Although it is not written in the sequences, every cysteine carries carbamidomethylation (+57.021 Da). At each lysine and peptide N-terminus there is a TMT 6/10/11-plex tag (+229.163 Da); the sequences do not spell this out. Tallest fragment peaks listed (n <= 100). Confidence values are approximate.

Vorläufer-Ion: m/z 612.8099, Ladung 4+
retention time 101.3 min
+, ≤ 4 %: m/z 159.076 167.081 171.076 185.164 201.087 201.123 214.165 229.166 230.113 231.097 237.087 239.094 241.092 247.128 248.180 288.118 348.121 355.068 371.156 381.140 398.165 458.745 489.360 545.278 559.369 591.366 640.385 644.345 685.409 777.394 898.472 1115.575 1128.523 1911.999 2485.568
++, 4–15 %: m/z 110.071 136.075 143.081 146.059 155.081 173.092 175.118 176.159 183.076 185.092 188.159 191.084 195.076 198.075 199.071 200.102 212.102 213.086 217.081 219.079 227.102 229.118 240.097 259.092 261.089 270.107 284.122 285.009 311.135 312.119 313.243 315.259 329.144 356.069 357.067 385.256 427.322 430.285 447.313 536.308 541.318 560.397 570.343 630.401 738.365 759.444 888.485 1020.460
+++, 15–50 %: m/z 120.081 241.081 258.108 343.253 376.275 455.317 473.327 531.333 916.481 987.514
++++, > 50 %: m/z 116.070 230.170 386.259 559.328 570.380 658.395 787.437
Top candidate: LSEVEEAQEASMETDPKP (confidence 0.99)
Calculated monoisotopic mass: 2447.2143 Da; Precursor mass error: -1.6 ppm; Matched intensity: 56%; Bonds covered: 12 of 17; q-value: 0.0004; Protein match: THO complex subunit 7 (THOC7, Q6I9Y2); Observed mass: 2447.210 Da
Marked peaks: 116.070 is y1, 230.170 is intact tag, 270.107 is internal-EAS-18, 288.118 is internal-EAS, 311.135 is internal-EAQ-18, 315.259 is a1, 329.144 is internal-EAQ, 343.253 is b1, 348.121 is internal-SME, 430.285 is b2, 455.317 is y2-18, 473.327 is y2, 531.333 is a3, 541.318 is b3-18, 559.328 is b3, 570.343 is internal-DPK, 570.380 is y3, 630.401 is a4, 640.385 is b4-18, 658.395 is b4, 685.409 is y4, 759.444 is a5, 787.437 is b5, 888.485 is a6, 898.472 is b6-18, 916.481 is b6, 987.514 is b7, 1115.575 is b8

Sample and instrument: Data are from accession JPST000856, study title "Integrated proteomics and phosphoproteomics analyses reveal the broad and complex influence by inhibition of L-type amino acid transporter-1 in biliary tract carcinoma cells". Sample species: Homo sapiens. Digested with trypsin. Mass spectrometer used: Q Exactive.